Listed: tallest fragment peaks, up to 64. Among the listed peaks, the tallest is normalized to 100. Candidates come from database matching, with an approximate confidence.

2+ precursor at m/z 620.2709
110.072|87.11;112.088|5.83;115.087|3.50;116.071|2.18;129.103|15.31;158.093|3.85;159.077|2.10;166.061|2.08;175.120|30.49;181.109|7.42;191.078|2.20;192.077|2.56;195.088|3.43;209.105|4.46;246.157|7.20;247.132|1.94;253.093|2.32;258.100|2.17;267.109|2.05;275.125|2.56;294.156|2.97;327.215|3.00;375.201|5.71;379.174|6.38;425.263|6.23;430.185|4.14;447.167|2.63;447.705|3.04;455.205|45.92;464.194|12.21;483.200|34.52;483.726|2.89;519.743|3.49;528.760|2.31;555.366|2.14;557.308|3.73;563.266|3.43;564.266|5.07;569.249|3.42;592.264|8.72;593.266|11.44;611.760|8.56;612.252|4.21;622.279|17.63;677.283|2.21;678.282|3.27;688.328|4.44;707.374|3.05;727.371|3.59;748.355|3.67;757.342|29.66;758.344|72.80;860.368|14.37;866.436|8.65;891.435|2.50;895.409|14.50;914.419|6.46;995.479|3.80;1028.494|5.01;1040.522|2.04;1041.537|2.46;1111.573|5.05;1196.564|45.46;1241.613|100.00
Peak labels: 175.120 -> y1, 464.194 -> y3, 563.266 -> y4, 757.342 -> y6, 379.174 -> y6²⁺, 447.705 -> y7²⁺, 483.200 -> b4, 677.283 -> b6, 158.093 -> y1-NH3, 447.167 -> y3-NH3, 758.344 -> b7-H2O, 455.205 -> a4, 611.760 -> p-NH3²⁺, 181.109 -> int. AH-CO, 195.088 -> int. HG, 209.105 -> int. AH, 247.132 -> int. HH-CO, 275.125 -> int. HH, 294.156 -> int. HGV, 110.072 -> H immonium, 112.088 -> R-NH3 immonium
Match: [Gln->pyro-Glu]-QYAHHGVC[Carbamidomethyl]ER [very strong, 99%]
Modifications: cyclisation to pyroglutamate on the N-terminus and carbamidomethylation on C8
Calculated mass: 1238.5251 Da
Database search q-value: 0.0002
Source protein: Acetyltransferase (GNAT) family protein (SRIMR7_01950, A0ABY3YSF8)
Residues: 60-69
Measured neutral mass: 1238.527 Da
Residues the ladder does not order: Q1-A3, H5-G6, C8-E9

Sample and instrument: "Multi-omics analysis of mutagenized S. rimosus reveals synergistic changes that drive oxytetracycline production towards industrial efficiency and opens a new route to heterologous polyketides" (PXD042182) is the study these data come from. The sample was obtained from Streptomyces rimosus subsp. rimosus. Recorded for this sample: material: cells. The peptides result from digestion with trypsin. The experiment used Q Exactive HF as its mass spectrometer. Note that fragments of known charge are reported as if singly charged.